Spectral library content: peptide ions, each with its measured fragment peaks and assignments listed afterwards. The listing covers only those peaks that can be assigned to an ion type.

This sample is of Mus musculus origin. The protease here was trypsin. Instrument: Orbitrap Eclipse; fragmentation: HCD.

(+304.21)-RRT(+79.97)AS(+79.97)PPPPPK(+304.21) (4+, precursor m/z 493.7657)
305.2139 <7> "tag ion"
323.2156 <3> "y3(2+)"
350.7300 <5> "b3-H3PO4(2+)"
435.2366 <3> "b4(2+)"
451.3192 <26> "y1"
469.7475 <100> "b5-H3PO4(2+)"
518.2738 <22> "b6-H3PO4(2+)"
548.3718 <55> "y2"
567.2621 <10> "b6(2+)"
645.4245 <17> "y3"
ID confidence: firm